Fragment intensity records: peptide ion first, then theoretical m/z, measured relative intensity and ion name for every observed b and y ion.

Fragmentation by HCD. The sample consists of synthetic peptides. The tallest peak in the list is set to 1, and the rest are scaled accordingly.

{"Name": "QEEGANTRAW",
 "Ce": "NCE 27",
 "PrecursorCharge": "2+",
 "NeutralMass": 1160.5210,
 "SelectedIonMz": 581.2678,
 "moz": [205.097,258.108,276.134,387.151,388.196,432.235,452.717,479.223,533.283,647.326,718.363,775.385,886.401,904.427,957.438,1033.470],
 "RelativeIntensity": [0.387,0.314,0.165,0.095,0.066,0.147,0.064,0.108,0.340,0.802,0.328,0.947,0.154,1.000,0.103,0.126],
 "ion": ["y1","b2","y2","b3","y7++","y3","y8++","b9++","y4","y5","y6","y7","b8","y8","b9","y9"]}

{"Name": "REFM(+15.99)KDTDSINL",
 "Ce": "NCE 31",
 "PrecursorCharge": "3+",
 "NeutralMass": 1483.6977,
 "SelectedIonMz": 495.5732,
 "moz": [132.102,246.145,286.151,412.192,433.219,462.716,520.229,563.745,580.255,677.309,823.377,1039.451],
 "RelativeIntensity": [0.876,0.491,0.179,0.242,0.263,0.772,0.740,1.000,0.642,0.157,0.280,0.201],
 "ion": ["y1","y2","b2","b6++","b3","b7++","b8++","b9++","b4","b11++","b6","b8"]}

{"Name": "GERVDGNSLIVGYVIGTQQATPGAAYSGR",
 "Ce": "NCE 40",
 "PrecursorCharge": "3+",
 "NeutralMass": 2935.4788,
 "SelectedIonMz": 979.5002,
 "moz": [175.119,232.140,319.172,343.172,408.186,482.236,553.273,557.268,624.310,681.331,728.332,778.384,815.364,879.432,928.448,950.469,1041.532,1078.528,1140.601,1197.622,1206.586,1360.686,1364.655,1459.754,1477.739],
 "RelativeIntensity": [0.338,0.105,0.158,0.053,0.054,0.133,0.140,0.445,0.089,0.128,0.080,1.000,0.198,0.343,0.437,0.418,0.265,0.158,0.127,0.287,0.097,0.154,0.237,0.133,0.116],
 "ion": ["y1","y2","y3","b3","b8++","y4","y5","b5","y6","y7","b7","y8","b8","y9","b9","y10","b10","y11","b11","b12","y12","b13","y14","b14","y15"]}

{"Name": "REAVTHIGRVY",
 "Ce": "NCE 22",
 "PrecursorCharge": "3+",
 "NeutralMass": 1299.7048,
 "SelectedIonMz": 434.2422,
 "moz": [182.081,304.182,347.685,357.188,372.711,404.227,423.235,456.257,494.272,557.304,607.356,694.363,744.415],
 "RelativeIntensity": [0.444,0.042,0.966,0.042,0.363,0.292,0.080,0.163,0.972,0.530,1.000,0.239,0.099],
 "ion": ["y1","y5++","b6++","b3","y6++","b7++","y7++","b4","y4","b5","y5","b6","y6"]}

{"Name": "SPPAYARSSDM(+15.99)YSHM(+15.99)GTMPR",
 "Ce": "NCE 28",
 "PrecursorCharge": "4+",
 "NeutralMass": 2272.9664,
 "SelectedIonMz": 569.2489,
 "moz": [175.119,185.092,272.172,423.191,466.707,516.245,548.239,621.757,641.271,664.950,697.301,708.317,729.652,845.376,932.408],
 "RelativeIntensity": [0.008,0.133,0.026,0.028,0.007,0.007,0.056,0.024,0.025,0.077,1.000,0.058,0.018,0.025,0.011],
 "ion": ["y1","b2","y2","y7++","y8++","b5","y9++","y10++","y16+++","y17+++","y18+++","y6","y19+++","y7","y8"]}

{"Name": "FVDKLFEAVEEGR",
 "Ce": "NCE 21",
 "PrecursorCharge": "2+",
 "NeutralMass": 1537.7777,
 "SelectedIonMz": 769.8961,
 "moz": [232.140,247.144,361.183,362.171,490.266,589.314,589.808,603.350,646.828,660.331,696.362,750.419,789.374,879.461,936.442,950.498,1049.526,1178.609,1292.648,1307.652],
 "RelativeIntensity": [0.174,0.064,0.170,0.072,0.230,0.456,0.050,0.629,0.693,0.460,0.050,0.245,0.428,0.240,1.000,0.148,0.864,0.080,0.067,0.074],
 "ion": ["y2","b2","y3","b3","b4","y10++","b10++","b5","y11++","y6","y12++","b6","y7","b7","y8","b8","y9","b10","y11","b11"]}

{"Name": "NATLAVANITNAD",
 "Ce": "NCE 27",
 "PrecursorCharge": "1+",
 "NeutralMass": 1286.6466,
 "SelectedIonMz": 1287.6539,
 "moz": [186.087,287.135,319.125,400.219,420.173,471.256,533.257,570.325,641.362,647.299,718.337,755.405,817.405,868.489,888.442,969.536,1083.579,1154.616],
 "RelativeIntensity": [0.080,0.141,0.043,0.270,0.160,0.729,0.043,0.654,0.443,0.104,0.150,0.565,0.098,1.000,0.062,0.117,0.032,0.347],
 "ion": ["b2","b3","y3","b4","y4","b5","y5","b6","b7","y6","y7","b8","y8","b9","y9","b10","b11","b12"]}

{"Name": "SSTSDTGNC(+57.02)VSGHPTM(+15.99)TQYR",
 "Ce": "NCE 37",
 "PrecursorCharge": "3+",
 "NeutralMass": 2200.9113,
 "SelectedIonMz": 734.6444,
 "moz": [175.071,175.119,276.119,338.182,456.716,466.241,525.245,553.756,567.289,597.272,646.806,694.281,714.324,726.822,783.843,812.354,815.372,862.878,912.424,920.391,963.907,1049.483,1106.505,1193.537,1292.605],
 "RelativeIntensity": [0.344,0.198,0.053,0.100,0.098,0.098,0.086,0.039,0.152,0.171,0.106,0.032,0.058,0.131,0.064,0.182,0.117,0.181,1.000,0.069,0.116,0.101,0.132,0.267,0.059],
 "ion": ["b2","y1","b3","y2","y7++","y3","y8++","y9++","y4","y10++","y11++","b14++","y5","y12++","y13++","y14++","y6","y15++","y7","y16++","y17++","y8","y9","y10","y11"]}

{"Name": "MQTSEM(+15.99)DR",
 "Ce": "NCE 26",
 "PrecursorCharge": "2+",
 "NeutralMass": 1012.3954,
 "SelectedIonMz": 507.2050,
 "moz": [175.119,260.106,361.154,441.685,653.256,754.304,882.362],
 "RelativeIntensity": [0.066,0.521,0.044,0.053,0.105,1.000,0.076],
 "ion": ["y1","b2","b3","y7++","y5","y6","y7"]}

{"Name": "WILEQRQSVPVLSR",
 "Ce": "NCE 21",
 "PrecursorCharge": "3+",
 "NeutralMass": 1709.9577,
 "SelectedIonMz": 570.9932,
 "moz": [175.119,286.182,300.171,375.235,413.255,413.732,474.303,477.761,521.277,542.297,570.812,585.341,649.862,670.425,706.404,757.457,762.946,885.515,954.516,1041.548,1140.616],
 "RelativeIntensity": [0.003,0.198,0.175,0.007,0.020,0.005,0.006,0.018,0.061,0.007,0.229,0.059,0.143,0.004,1.000,0.016,0.122,0.005,0.012,0.014,0.057],
 "ion": ["y1","y5++","b2","y3","b3","b6++","y4","b7++","b8++","b4","b9++","y10++","y11++","y6","y12++","y7","y13++","y8","b7","b8","b9"]}

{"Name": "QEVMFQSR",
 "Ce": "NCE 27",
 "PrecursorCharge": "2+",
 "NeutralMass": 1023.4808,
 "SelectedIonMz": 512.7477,
 "moz": [175.119,258.108,262.151,269.143,334.663,357.177,384.197,390.210,448.718,537.278,668.318,767.387,896.429],
 "RelativeIntensity": [0.057,0.188,0.146,0.017,0.102,0.111,0.022,0.347,0.061,1.000,0.959,0.702,0.129],
 "ion": ["y1","b2","y2","y4++","y5++","b3","y6++","y3","y7++","y4","y5","y6","y7"]}

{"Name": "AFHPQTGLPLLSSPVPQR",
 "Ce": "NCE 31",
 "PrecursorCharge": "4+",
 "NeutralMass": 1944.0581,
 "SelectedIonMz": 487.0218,
 "moz": [175.119,200.619,298.679,303.178,356.172,400.230,426.722,475.248,499.299,531.790,588.332,596.352,683.383,739.352,770.416,852.436,883.500,1062.573],
 "RelativeIntensity": [0.143,0.126,0.102,0.068,0.090,1.000,0.019,0.024,0.074,0.032,0.021,0.323,0.046,0.036,0.123,0.083,0.059,0.022],
 "ion": ["y1","y3++","y5++","y2","b3","y3","b8++","b9++","y4","b10++","b11++","y5","y6","b7","y7","b8","y8","b10"]}

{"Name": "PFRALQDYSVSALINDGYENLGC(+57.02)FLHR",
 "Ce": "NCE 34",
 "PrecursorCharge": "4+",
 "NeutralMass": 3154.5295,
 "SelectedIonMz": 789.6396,
 "moz": [175.119,245.128,293.179,312.178,357.208,401.230,414.722,425.262,451.737,472.267,496.253,508.758,539.769,572.330,585.351,632.820,654.811,668.338,683.322,713.409,732.361,740.836,789.382,797.857,828.436,854.399,902.466,910.941,991.500,1016.509,1039.510,1078.532,1145.552,1177.600,1308.615,1335.669,1365.637,1448.753,1480.664,1594.707],
 "RelativeIntensity": [0.704,0.109,0.027,0.467,0.174,0.144,1.000,0.261,0.032,0.070,0.206,0.053,0.340,0.204,0.169,0.135,0.034,0.053,0.305,0.254,0.172,0.109,0.954,0.377,0.794,0.372,0.287,0.152,0.286,0.318,0.069,0.338,0.243,0.116,0.105,0.089,0.177,0.061,0.093,0.136],
 "ion": ["y1","b2","b5++","y2","b6++","b3","b7++","y3","y7++","b4","b8++","y8++","b9++","y4","b5","b11++","y10++","b12++","y11++","b6","y5","y12++","y6","y13++","b7","y14++","y7","y15++","b8","y8","y18++","b9","y9","b10","y10","b12","y11","b13","y12","y13"]}

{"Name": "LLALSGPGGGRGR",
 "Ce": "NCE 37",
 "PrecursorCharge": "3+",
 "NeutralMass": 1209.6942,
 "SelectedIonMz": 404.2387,
 "moz": [175.119,227.175,232.140,280.157,298.213,328.683,357.194,400.710,457.252,492.770,502.284,549.312,559.306,656.359,713.380,800.412],
 "RelativeIntensity": [0.094,0.425,0.079,0.012,0.103,0.441,0.569,1.000,0.427,0.824,0.039,0.144,0.084,0.120,0.103,0.219],
 "ion": ["y1","b2","y2","y6++","b3","y7++","y8++","y9++","y10++","y11++","y5","y12++","y6","y7","y8","y9"]}